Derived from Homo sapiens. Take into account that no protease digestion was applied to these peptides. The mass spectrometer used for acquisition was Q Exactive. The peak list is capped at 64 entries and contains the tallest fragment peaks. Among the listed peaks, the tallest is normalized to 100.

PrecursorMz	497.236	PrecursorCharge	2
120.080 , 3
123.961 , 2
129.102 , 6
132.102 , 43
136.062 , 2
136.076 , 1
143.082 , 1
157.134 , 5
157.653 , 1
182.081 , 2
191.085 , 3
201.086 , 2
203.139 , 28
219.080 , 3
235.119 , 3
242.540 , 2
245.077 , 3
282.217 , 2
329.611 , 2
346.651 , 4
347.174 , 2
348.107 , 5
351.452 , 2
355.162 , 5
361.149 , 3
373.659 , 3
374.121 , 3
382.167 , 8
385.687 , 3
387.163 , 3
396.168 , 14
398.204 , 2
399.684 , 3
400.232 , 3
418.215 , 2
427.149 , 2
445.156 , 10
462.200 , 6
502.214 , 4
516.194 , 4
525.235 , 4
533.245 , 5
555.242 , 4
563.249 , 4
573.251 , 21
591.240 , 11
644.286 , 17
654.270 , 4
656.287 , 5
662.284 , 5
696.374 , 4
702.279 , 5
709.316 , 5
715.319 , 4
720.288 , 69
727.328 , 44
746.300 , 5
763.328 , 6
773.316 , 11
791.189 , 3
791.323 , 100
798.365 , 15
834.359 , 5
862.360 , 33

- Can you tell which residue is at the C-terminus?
  Leucine or isoleucine, i.e. L/I.

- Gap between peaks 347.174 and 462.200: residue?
  The gap is 115.026, which matches aspartate (D), residue mass 115.027.

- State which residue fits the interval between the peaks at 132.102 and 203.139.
  Delta = 71.037; match: alanine (A) (residue mass 71.037).

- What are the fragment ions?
  132.102 -> y1; 203.139 -> y2; 219.080 -> b2; 347.174 -> b3; 462.200 -> b4; 591.240 -> b5; 720.288 -> b6; 791.323 -> b7; 396.168 -> b7++; 862.360 -> b8; 398.204 -> b4-CH4SO; 656.287 -> b6-CH4SO; 702.279 -> b6-H2O; 727.328 -> b7-CH4SO; 773.316 -> b7-H2O; 387.163 -> b7-H2O++; 798.365 -> b8-CH4SO; 191.085 -> a2; 563.249 -> a5; 763.328 -> a7; 143.082 -> int AA; 201.086 -> int EA; 245.077 -> int DE; 374.121 -> int DEE; 445.156 -> int DEEA; 502.214 -> int KDEE

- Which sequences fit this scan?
  M(+15.99)AKDEEAAL
Chance of being right: 0.99

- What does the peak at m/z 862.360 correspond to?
  The signal at m/z 862.360 is annotated b8: the first 8 residues (MAKDEEAA), charge 1+.

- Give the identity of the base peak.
  Assignment for m/z 791.323: b7, i.e. the first 7 residues (MAKDEEA), charge 1+.